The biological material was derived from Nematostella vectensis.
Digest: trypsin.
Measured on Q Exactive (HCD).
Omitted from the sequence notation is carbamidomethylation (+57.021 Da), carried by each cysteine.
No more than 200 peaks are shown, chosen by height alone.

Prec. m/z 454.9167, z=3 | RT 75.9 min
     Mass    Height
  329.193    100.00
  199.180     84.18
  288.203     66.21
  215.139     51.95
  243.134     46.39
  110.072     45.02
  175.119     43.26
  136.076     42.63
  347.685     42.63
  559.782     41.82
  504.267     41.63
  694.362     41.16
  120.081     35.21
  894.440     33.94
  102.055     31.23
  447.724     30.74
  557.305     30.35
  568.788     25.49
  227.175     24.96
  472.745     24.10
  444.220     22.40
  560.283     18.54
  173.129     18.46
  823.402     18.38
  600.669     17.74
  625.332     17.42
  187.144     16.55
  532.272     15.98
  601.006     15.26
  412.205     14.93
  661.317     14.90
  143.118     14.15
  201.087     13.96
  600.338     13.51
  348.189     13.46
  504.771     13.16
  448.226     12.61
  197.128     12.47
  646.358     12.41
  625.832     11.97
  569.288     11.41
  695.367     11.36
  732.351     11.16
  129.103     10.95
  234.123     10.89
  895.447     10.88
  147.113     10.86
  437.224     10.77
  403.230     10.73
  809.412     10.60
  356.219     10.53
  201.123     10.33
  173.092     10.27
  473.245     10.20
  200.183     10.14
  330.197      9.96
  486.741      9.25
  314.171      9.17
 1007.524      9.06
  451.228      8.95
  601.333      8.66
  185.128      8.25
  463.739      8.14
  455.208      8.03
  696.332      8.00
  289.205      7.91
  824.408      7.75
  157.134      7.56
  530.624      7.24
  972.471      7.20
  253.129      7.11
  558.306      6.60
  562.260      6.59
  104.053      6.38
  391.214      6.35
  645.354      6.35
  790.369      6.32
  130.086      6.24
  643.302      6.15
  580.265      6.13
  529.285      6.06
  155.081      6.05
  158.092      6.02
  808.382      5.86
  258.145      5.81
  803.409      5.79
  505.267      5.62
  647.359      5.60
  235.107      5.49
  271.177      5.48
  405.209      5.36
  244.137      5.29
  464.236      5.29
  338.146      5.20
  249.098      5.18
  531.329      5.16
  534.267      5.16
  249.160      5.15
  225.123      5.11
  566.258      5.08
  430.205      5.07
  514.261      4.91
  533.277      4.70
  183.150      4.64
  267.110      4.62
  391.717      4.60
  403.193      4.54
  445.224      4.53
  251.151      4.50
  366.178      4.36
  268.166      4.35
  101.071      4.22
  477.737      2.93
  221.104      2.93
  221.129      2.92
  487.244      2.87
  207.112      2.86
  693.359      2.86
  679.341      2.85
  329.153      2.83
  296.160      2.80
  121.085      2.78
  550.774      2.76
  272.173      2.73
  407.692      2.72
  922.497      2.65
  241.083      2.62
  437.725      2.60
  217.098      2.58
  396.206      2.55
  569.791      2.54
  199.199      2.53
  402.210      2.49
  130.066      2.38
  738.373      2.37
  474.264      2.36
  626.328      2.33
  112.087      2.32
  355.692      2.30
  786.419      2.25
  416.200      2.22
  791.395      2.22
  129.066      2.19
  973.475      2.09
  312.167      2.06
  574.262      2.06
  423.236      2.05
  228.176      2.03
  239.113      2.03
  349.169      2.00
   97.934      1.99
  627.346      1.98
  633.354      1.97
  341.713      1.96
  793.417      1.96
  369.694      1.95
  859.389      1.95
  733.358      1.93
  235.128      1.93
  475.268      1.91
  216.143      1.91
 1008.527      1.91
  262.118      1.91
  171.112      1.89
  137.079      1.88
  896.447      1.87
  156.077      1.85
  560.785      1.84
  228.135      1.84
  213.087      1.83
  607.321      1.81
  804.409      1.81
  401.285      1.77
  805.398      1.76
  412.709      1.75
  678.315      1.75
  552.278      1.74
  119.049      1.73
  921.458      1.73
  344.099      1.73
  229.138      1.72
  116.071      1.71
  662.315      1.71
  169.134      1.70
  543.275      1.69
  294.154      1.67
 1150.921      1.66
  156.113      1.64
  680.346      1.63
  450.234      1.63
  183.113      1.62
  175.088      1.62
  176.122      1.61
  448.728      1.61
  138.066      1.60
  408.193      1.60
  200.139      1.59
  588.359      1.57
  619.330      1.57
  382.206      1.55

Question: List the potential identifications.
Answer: ILELAEHLDGPR
Estimated probability: 0.99
Also possible: none

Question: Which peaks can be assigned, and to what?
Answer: 175.119 (y1) | 272.173 (y2) | 329.193 (y3) | 444.220 (y4) | 557.305 (y5) | 694.362 (y6) | 347.685 (y6^2) | 823.402 (y7) | 412.205 (y7^2) | 894.440 (y8) | 447.724 (y8^2) | 1007.524 (y9) | 504.267 (y9^2) | 568.788 (y10^2) | 625.332 (y11^2) | 227.175 (b2) | 356.219 (b3) | 158.092 (y1-NH3) | 312.167 (y3-NH3) | 805.398 (y7-H2O) | 559.782 (y10-H2O^2) | 199.180 (a2) | 155.081 (int GP) | 157.134 (int LA-CO) | 173.092 (int AE-CO) | 185.128 (int LA) | 201.087 (int AE) | 215.139 (int LE-CO) | 225.123 (int LE-H2O) | 239.113 (int EH-CO) | 243.134 (int LE) | 249.098 (int EH-H2O) | 251.151 (int HL) | 267.110 (int EH) | 296.160 (int ELA-H2O) | 314.171 (int ELA) | 338.146 (int AEH) | 366.178 (int HLD) | 451.228 (int LAEH) | 102.055 (imm. E) | 110.072 (imm. H) | 112.087 (imm. R-NH3) | 176.122 (y1+i) | 200.183 (a2+i) | 216.143 (int LE-CO+i) | 228.176 (b2+i) | 244.137 (int LE+i) | 330.197 (y3+i) | 348.189 (y6^2+i) | 412.709 (y7^2+i) | 445.224 (y4+i) | 448.226 (y8^2+i) | 448.728 (y8^2+2i) | 504.771 (y9^2+i) | 558.306 (y5+i) | 560.283 (y10-H2O^2+i) | 560.785 (y10-H2O^2+2i) | 569.288 (y10^2+i) | 569.791 (y10^2+2i) | 625.832 (y11^2+i) | 695.367 (y6+i) | 824.408 (y7+i) | 895.447 (y8+i) | 896.447 (y8+2i) | 1008.527 (y9+i)

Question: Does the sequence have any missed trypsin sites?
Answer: No missed sites.